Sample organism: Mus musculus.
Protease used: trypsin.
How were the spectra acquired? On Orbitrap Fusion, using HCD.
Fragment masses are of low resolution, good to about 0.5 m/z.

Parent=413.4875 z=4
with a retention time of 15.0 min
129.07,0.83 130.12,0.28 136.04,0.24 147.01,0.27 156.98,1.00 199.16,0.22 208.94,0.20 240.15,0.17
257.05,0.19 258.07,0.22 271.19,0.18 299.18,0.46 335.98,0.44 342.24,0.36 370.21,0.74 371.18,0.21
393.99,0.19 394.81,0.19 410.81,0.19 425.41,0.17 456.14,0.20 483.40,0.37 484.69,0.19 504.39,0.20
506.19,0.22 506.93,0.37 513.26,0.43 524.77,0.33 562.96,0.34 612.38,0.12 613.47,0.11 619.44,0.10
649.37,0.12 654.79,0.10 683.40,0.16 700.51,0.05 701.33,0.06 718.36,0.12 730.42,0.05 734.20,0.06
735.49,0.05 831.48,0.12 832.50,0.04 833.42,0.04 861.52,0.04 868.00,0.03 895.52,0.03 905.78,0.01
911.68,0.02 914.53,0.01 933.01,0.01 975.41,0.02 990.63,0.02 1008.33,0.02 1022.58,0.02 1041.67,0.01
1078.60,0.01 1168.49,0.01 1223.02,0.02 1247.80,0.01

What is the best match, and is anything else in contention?
RAAALEAHLDVTKQK
Match confidence: 0.99

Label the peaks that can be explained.
- y1, 147.01
- y4, 504.39
- y6, 718.36
- y7, 831.48
- y8++, 484.69
- y10, 1168.49
- b3, 299.18
- b4, 370.21
- b5, 483.40
- b6, 612.38
- b7, 683.40
- b7++, 342.24
- b8++, 410.81
- b10++, 524.77
- y2-H2O, 257.05
- y2-NH3, 258.07
- y6-H2O, 700.51
- y6-NH3, 701.33
- y9-NH3, 1022.58
- a3, 271.19
- a1 or y1-H2O, 129.07
- b4 isotope, 371.18
- y7 isotope, 832.50

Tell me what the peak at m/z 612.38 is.
Identity of m/z 612.38: b6 - the first 6 residues (RAAALE), charge 1+.

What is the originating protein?
Nuclear speckle splicing regulatory protein 1 (Nsrp1, Q5NCR9), residues 163 to 177.

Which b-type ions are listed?
b3, b4, b5, b6, b7, b8 and b10.